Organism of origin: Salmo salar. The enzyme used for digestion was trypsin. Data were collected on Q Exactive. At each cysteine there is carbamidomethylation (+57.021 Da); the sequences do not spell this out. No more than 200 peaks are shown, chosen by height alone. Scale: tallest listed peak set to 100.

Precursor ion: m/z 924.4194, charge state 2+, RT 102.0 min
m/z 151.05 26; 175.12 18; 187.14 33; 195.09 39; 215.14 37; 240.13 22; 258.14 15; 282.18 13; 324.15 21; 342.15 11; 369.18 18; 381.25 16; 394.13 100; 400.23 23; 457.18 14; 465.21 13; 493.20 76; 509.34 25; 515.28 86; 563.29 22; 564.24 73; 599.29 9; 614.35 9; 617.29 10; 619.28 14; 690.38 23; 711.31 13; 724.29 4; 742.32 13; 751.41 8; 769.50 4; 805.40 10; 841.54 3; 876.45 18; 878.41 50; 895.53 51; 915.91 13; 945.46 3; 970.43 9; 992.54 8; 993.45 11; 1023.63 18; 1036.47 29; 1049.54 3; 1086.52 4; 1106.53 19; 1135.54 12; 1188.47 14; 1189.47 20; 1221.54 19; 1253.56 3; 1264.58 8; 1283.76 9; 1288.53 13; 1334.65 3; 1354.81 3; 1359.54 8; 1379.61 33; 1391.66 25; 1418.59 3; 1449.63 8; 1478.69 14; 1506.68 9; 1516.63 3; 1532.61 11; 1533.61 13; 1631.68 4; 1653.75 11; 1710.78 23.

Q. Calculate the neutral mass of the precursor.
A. With 1.00728 as the proton mass, (m/z − 1.00728) × 2 = 1846.824 Da.

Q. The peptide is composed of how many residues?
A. Residues: 16.

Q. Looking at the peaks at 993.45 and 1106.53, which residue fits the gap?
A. Difference 113.08, in line with leucine or isoleucine (L/I) (residue mass 113.08).

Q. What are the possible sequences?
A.
#1 HGFDGLDLDWEYPGAR | 0.99

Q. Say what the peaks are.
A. y1 175.12, y4 400.23, y5 563.29, y7 878.41, y8 993.45, y9 1106.53, y10 1221.54, y11 1334.65, y12 1391.66, y13 1506.68, y14 1653.75, y15 1710.78, b2 195.09, b3 342.15, b4 457.18, b7 742.32, b9 970.43, b3-H2O 324.15, b7-H2O 724.29, p-NH3^2+ 915.91

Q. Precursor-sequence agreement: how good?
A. The m/z should be 924.4210 in theory, so the error is -1.7 ppm.